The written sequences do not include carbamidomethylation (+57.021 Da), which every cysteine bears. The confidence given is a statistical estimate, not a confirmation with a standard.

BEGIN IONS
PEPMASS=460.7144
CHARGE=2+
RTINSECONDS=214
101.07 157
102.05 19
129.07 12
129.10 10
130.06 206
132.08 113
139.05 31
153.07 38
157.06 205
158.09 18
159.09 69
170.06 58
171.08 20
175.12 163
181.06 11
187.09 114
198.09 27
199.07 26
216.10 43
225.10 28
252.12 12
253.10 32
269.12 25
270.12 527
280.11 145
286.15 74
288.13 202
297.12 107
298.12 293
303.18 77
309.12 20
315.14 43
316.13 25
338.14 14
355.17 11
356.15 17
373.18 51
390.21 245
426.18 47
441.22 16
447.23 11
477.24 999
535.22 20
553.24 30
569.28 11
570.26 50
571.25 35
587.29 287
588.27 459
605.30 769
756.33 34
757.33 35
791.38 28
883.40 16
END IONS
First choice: EWQSSQR (prob. 99%)
Mods: none
Precursor mass error: -0.6 ppm
Measured neutral mass: 919.414 Da
Explained peaks:
y4	477.24
y5	605.30
y5-NH3	588.27
b2-H2O	298.12
y5-H2O	587.29
y3	390.21
a2	288.13
y1	175.12
imm Q	101.07
y2	303.18
y2-NH3	286.15
imm W	159.09
y3-NH3	373.18
b3-H2O	426.18
internal WQ	315.14
internal QS	216.10
y6	791.38
internal QS-H2O	198.09
b2	316.13
a1	102.05
y1-NH3	158.09

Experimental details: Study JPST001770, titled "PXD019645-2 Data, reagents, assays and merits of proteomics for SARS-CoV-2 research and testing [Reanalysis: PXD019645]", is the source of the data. The proteins had been digested by trypsin. The instrument in this experiment was Orbitrap Fusion Lumos.